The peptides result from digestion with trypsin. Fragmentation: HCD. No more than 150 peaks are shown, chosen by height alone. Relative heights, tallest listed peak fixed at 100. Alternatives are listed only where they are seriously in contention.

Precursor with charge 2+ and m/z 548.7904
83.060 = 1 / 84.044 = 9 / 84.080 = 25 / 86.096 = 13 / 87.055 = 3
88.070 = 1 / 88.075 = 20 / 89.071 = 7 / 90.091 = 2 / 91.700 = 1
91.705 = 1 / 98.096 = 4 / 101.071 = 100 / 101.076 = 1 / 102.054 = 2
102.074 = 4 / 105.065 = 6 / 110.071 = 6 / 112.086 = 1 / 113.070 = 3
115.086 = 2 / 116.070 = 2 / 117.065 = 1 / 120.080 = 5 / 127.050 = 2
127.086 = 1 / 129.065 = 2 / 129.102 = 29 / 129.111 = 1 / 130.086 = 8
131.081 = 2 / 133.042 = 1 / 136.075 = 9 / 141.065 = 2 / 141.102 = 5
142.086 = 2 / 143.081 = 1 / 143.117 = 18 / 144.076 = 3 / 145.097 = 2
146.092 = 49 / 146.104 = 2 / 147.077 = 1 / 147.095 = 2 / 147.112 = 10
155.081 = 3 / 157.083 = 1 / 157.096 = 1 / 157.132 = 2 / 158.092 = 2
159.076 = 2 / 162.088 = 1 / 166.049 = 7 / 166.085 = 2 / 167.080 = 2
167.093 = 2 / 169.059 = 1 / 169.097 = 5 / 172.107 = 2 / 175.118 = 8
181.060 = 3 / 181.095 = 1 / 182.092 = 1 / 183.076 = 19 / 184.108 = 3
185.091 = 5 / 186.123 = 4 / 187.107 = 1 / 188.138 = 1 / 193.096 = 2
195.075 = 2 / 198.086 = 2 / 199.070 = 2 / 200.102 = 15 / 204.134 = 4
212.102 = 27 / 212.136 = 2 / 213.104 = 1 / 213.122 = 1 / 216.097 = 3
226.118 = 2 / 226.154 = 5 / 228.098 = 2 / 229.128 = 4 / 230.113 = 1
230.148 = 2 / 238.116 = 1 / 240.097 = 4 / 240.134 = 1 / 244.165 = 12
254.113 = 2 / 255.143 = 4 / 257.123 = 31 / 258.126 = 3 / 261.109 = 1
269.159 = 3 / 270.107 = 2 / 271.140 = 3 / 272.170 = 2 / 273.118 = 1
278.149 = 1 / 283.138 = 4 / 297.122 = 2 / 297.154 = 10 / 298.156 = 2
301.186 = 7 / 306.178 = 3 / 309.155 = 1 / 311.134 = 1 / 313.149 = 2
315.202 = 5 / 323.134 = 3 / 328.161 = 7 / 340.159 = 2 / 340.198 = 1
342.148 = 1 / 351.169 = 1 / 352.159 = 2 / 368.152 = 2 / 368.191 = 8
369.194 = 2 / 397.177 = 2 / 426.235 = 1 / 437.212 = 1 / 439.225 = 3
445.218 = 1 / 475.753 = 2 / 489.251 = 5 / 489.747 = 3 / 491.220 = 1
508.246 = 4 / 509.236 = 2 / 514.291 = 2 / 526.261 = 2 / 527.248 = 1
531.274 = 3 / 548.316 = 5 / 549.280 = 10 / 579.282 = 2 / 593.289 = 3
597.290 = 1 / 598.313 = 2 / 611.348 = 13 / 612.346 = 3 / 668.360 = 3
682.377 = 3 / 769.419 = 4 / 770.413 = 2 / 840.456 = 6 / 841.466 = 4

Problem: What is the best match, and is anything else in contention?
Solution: (cam)-AQASAPAQAPK [90%]

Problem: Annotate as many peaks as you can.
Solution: 84.044 is imm(Q-NH3), 84.080 is imm(K-NH3), 101.071 is a1, 102.074 is a1 13C, 129.065 is b1, 129.102 is y1-H2O, 130.086 is y1-NH3, 147.112 is y1, 212.102 is ASA-H2O internal, 213.104 is ASA-H2O internal 13C, 226.154 is y2-H2O, 229.128 is a2, 230.113 is ASA internal, 240.097 is b2-NH3, 240.134 is APA internal, 244.165 is y2, 257.123 is b2, 258.126 is b2 13C, 271.140 is AQA internal, 297.154 is PAQ internal, 298.156 is PAQ internal 13C, 306.178 is y6++, 311.134 is b3-NH3, 315.202 is y3, 328.161 is b3, 368.191 is APAQ internal, 369.194 is APAQ internal 13C, 397.177 is b4-H2O, 426.235 is y4-NH3, 475.753 is y10-H2O++, 514.291 is y5, 611.348 is y6, 612.346 is y6 13C, 769.419 is y8, 840.456 is y9, 841.466 is y9 13C

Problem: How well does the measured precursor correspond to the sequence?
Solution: The calculated m/z equals 548.7909; accordingly, the error equals -0.9 ppm.

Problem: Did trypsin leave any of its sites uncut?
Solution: No.

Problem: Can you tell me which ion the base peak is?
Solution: The peak at m/z 101.071 is assigned to a1, which represents the first residue (A), charge 1+, minus CO.